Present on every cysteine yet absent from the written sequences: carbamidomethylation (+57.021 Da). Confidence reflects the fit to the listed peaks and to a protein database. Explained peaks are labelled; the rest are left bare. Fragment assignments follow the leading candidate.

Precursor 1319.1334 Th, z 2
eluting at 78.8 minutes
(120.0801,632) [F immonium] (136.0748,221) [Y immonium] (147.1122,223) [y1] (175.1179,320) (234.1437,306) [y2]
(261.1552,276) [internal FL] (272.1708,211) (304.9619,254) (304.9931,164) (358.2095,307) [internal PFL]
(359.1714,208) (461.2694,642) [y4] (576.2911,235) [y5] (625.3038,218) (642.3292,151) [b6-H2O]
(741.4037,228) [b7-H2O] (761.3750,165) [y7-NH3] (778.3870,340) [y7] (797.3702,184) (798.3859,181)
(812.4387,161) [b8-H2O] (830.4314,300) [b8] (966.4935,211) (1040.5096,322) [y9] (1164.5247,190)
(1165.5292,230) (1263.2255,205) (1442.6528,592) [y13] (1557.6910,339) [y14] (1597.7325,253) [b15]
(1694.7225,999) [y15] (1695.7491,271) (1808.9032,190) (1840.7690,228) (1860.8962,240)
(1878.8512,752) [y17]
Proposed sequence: TSNPFLVAIHDSEADYVTTDNLSK (probable, 90%)
Modified residues: none | Molecular formula: C115H177N29O42 | Matched intensity: 68% | Cleavages seen: 11 of 23 | Organism: Mus musculus

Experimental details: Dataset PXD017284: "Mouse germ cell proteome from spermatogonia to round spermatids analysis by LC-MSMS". The analysed material came from Mus musculus. Protease used: trypsin. Note that the data were acquired on Q Exactive HF with HCD fragmentation.